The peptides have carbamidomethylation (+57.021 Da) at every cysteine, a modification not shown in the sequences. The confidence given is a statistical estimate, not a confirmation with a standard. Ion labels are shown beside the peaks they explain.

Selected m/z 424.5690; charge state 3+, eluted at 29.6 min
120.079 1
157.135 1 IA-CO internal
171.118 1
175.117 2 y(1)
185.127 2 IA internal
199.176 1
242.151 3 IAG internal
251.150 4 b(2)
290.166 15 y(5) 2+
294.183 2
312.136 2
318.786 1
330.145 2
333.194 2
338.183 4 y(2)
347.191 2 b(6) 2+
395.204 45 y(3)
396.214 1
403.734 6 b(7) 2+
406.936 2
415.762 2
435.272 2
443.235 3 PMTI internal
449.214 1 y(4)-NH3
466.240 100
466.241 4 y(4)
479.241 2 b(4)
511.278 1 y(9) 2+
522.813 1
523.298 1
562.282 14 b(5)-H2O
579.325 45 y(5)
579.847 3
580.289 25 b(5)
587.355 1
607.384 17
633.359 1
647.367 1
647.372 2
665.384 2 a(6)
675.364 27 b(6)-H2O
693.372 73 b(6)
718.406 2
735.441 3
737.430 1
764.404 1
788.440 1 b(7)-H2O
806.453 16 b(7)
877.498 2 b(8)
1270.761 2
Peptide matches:
#1 IHPMTIIAGYR (secure)
Formula: C58H94N16O14S | Backbone bonds with an ion: 8 of 10 | Neutral mass: 1270.685 Da

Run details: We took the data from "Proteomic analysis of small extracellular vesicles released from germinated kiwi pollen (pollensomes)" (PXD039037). Sampled organism(s): Actinidia chinensis. Conditions of this sample: material: extracellular vesicles from pollen; treatment: germinated pollen; medium: germination medium (10% sucrose, boric acid, calcium nitrate). The protease here was trypsin. Source instrument: TripleTOF 6600.